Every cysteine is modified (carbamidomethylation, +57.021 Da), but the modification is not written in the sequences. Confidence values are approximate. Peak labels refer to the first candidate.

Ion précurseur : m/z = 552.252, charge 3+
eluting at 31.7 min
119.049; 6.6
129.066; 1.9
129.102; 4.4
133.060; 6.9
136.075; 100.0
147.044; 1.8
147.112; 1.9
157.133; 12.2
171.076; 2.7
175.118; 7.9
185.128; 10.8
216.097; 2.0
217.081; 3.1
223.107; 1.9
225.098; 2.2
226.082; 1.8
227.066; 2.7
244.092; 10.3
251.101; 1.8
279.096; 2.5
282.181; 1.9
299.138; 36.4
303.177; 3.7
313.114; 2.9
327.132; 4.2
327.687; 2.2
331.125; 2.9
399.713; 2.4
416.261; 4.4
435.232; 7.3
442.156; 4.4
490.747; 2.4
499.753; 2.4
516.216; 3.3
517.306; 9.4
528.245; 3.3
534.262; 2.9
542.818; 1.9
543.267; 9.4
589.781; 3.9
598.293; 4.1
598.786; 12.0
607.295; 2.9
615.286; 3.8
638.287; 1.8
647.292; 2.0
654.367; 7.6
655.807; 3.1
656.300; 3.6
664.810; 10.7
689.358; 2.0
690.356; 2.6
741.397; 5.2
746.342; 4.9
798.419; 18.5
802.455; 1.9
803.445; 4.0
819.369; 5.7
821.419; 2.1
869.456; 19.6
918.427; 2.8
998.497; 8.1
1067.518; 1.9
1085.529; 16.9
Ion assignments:
175.118 y1 +R
303.177 y2 +Q
416.261 y3 +L
517.306 y4 +T
654.367 y5 +H
327.687 y5 2+
741.397 y6 +S
798.419 y7 +G
399.713 y7 2+
869.456 y8 +A
435.232 y8 2+
998.497 y9 +E
499.753 y9 2+
1085.529 y10 +S
543.267 y10 2+
607.295 y11 2+ +Q
664.810 y12 2+ +N[+0.9840]
746.342 y13 2+ +Y
327.132 b2 +YY
442.156 b3 +N[+0.9840]
490.747 y9-H2O 2+
1067.518 y10-H2O
534.262 y10-H2O 2+
598.293 y11-H2O 2+
598.786 y11-NH3 2+
655.807 y12-H2O 2+
656.300 y12-NH3 2+
299.138 a2
129.066 AG internal
216.097 QS internal
217.081 SE internal
225.098 SH internal
244.092 N[+0.9840]Q internal
251.101 YN[+0.9840]-CO internal
279.096 YN[+0.9840] internal
313.114 N[+0.9840]QS-H2O internal
331.125 N[+0.9840]QS internal
136.075 imm(Y)
Peptide matches:
1. YYN[+0.9840]QSEAGSHTLQR 98%
Modified residues: deamidation on N3 | Monoisotopic mass: 1653.7383 Da | Intensity explained: 78% | Measured neutral mass: 1653.734 Da | Order not fixed by the main ion series: none

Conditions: Biological source: Homo sapiens. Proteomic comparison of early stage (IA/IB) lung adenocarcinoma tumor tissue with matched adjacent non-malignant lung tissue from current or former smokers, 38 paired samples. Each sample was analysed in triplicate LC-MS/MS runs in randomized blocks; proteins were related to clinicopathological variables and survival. Sample details: material: lung tissue; clinical group: adjacent non-malignant lung tissue; method: nanoLC-MS/MS, Q Exactive Plus, data-dependent, label-free. Fragmentation mode: HCD.